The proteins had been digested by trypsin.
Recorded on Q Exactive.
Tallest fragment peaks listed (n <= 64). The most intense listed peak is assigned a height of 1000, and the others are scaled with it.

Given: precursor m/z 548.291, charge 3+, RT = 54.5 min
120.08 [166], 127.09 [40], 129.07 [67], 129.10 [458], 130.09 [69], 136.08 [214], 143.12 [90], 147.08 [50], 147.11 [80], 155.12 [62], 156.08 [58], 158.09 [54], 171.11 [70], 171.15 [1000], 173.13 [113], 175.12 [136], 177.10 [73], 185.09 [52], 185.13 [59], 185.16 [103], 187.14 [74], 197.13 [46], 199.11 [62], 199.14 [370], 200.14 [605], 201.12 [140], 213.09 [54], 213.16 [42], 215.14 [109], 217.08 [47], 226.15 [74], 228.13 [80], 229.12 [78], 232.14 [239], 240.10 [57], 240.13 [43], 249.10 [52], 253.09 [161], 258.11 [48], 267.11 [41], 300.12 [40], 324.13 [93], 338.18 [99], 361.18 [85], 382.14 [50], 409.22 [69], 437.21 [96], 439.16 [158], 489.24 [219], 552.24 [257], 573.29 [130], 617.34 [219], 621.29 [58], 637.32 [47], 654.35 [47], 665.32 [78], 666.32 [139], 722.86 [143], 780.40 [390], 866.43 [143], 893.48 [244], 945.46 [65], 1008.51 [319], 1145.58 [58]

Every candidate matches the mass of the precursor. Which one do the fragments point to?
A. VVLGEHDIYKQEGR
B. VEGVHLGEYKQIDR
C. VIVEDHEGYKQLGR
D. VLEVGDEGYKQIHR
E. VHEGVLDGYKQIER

VVLGEHDIYKQEGR, option A. b and y ions matched: 13 for A, 3 for B, 4 for C, 4 for D and 3 for E.

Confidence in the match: 0.99
Annotated peaks:
a2 171.15
y6 780.40
b2 199.14
y8 1008.51
y7 893.48
y2 232.14
y5 617.34
y4 489.24
immonium Y 136.08
internal HD 253.09
internal GEHD 439.16
y12²⁺ 722.86
internal DI-CO 201.12
y11²⁺ 666.32
y1 175.12
y9²⁺ 573.29
internal VL-CO 185.16
internal LGEH 437.21
internal GEH 324.13
internal LG-CO 143.12
y3 361.18
internal DI 229.12
internal LG 171.11
y9 1145.58
internal QE-H2O 240.10
y1-NH3 158.09
internal EH-H2O 249.10
internal EHD 382.14
internal QE 258.11
internal VL 213.16
internal EH 267.11